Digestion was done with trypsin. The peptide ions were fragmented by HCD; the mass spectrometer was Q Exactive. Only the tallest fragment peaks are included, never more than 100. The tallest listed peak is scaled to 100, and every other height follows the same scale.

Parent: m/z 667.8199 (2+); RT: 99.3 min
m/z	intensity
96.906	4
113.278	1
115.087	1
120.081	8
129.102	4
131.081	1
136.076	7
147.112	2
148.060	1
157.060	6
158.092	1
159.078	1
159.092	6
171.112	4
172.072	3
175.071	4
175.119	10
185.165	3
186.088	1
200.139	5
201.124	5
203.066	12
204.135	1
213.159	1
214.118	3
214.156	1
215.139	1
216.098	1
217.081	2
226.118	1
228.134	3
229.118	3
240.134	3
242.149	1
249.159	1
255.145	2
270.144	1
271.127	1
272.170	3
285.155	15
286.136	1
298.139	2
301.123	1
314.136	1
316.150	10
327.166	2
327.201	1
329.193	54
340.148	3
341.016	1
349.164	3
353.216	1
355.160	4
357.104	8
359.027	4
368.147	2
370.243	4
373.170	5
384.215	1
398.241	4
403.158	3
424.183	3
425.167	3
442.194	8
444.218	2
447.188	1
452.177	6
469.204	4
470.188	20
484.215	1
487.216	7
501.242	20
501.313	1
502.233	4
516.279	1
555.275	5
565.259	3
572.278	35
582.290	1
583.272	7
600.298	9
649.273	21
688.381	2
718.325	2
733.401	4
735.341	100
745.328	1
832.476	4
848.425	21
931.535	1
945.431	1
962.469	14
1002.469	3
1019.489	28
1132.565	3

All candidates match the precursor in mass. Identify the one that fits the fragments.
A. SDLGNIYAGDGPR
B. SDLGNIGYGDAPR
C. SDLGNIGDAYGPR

The answer is A. Matched b and y ions: 16 for A, 12 for B and 13 for C.

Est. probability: 0.99
Ions assigned: 136.076: imm Y, 158.092: y1-NH3, 171.112: internal LG, 172.072: internal GN, 175.071: a2, 175.119: y1, 200.139: internal NI-CO, 201.124: internal DL-CO, 203.066: b2, 228.134: internal NI, 229.118: internal DL, 255.145: y2-NH3, 272.170: y2, 285.155: internal LGN, 298.139: b3-H2O, 316.150: b3, 329.193: y3, 355.160: b4-H2O, 373.170: b4, 398.241: internal LGNI, 444.218: y4, 469.204: b5-H2O, 470.188: b5-NH3, 484.215: y5-NH3, 487.216: b5, 501.242: y5, 572.278: y6, 582.290: b6-H2O, 583.272: b6-NH3, 600.298: b6, 735.341: y7, 848.425: y8, 962.469: y9, 1002.469: y10-NH3, 1019.489: y10, 1132.565: y11